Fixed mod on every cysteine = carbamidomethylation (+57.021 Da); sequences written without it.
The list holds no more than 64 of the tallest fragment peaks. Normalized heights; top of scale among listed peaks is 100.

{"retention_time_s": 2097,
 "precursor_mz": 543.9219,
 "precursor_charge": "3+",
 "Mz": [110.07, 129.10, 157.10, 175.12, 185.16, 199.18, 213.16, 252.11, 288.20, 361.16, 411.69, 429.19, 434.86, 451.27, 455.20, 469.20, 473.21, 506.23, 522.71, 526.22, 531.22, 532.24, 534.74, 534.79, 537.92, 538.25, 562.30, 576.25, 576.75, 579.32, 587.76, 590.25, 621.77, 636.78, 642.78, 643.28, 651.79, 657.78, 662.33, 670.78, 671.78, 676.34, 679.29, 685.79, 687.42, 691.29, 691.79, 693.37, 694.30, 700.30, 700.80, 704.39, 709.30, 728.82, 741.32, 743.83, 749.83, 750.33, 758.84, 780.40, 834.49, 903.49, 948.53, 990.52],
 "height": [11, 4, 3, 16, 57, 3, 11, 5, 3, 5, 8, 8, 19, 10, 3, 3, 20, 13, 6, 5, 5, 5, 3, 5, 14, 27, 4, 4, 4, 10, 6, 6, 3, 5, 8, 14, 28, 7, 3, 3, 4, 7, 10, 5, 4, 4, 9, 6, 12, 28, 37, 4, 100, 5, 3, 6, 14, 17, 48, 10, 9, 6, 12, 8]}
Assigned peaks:
m/z 175.12: y1
m/z 185.16: a2
m/z 213.16: b2
m/z 288.20: y2
m/z 434.86: y10^3
m/z 451.27: y3
m/z 473.21: y11^3
m/z 506.23: y12^3
m/z 522.71: y8-NH3^2
m/z 531.22: y8^2
m/z 537.92: precursor-H2O^3
m/z 538.25: precursor-NH3^3
m/z 562.30: y4-NH3
m/z 579.32: y4
m/z 587.76: y9^2
m/z 642.78: y10-H2O^2
m/z 643.28: y10-NH3^2
m/z 651.79: y10^2
m/z 676.34: y5-NH3
m/z 693.37: y5
m/z 700.30: y11-H2O^2
m/z 700.80: y11-NH3^2
m/z 709.30: y11^2
m/z 749.83: y12-H2O^2
m/z 750.33: y12-NH3^2
m/z 758.84: y12^2
m/z 780.40: y6
Hits:
* LVDQINESNQYIR with a calcium ion in place of two protons (+37.947 Da) (unlocalised) (confidence 90%)
Precursor neutral mass: 1628.744 Da

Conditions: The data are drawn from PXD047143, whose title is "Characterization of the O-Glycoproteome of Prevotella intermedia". The sample was taken from Prevotella intermedia ATCC 25611 = DSM 20706. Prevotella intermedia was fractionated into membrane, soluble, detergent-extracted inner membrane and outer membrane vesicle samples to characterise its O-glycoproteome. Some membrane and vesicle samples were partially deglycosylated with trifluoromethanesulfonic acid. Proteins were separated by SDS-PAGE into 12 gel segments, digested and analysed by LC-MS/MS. Peptides were produced with trypsin as the protease. Instrument used: Orbitrap Fusion Lumos.